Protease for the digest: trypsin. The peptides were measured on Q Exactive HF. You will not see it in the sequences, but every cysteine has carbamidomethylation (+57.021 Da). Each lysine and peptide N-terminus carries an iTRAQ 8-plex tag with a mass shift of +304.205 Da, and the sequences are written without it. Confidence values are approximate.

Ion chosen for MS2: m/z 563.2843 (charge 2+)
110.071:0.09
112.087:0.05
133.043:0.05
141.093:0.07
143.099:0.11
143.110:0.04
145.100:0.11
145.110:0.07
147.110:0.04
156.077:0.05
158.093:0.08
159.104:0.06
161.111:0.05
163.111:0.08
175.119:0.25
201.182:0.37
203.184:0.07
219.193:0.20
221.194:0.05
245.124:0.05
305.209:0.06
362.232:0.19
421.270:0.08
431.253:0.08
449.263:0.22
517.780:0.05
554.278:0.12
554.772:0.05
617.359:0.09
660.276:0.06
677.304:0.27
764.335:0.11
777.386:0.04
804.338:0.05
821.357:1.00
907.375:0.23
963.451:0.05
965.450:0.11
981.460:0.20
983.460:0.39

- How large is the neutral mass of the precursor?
  1124.554 Da, i.e. (m/z − 1.00728) × 2.

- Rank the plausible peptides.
  GSPACSSR 0.99

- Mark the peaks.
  {"Imm-R-NH3": 112.087, "Imm-C(cam)": 133.043, "y1-NH3+": 158.093, "y1+": 175.119, "y2-NH3+": 245.124, "b1+": 362.232, "a2+": 421.270, "b2-H2O+": 431.253, "b2+": 449.263, "p-H2O++": 554.278, "p-NH3++": 554.772, "b4+": 617.359, "y6-NH3+": 660.276, "y6+": 677.304, "y7+": 764.335, "b5+": 777.386}